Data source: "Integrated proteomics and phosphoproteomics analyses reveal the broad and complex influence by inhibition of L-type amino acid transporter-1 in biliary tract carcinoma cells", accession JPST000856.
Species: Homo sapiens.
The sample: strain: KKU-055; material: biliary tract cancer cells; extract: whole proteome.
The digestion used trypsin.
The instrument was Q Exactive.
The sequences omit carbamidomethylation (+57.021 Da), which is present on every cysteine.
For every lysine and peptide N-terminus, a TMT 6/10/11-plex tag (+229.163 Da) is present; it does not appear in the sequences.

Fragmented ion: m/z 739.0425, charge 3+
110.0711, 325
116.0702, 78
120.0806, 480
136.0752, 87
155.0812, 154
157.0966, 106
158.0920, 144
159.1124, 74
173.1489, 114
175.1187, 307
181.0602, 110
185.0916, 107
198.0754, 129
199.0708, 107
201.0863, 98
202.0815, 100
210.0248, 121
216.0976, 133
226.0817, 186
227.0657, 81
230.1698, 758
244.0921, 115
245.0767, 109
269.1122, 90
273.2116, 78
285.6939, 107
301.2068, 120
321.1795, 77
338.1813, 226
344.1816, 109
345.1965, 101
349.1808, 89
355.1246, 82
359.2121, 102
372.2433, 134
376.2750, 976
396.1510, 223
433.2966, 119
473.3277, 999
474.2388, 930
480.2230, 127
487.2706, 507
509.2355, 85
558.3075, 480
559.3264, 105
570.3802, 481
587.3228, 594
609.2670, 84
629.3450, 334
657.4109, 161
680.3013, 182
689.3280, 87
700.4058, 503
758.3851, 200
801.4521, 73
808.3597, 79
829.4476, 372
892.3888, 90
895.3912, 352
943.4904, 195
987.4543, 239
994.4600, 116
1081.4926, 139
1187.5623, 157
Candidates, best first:
1) EDILENEDEQNSPPK 99%
Modified residues: only the fixed ones | Chemical formula: C88[13C]8H153N21[15N]2O36 | Calculated mass: 2214.1058 Da | Backbone bonds with an ion: 11 of 14 | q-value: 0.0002 | Taxon: Homo sapiens | Stretches of unproven order: E7-D8, E9-N11
Peaks accounted for: 230.1698 (cleaved tag), 285.6939 (y3++), 359.2121 (b1), 376.2750 (y1), 473.3277 (y2), 474.2388 (b2), 559.3264 (a3), 570.3802 (y3), 587.3228 (b3), 657.4109 (y4), 700.4058 (b4), 801.4521 (a5), 829.4476 (b5), 943.4904 (b6), 1187.5623 (b8)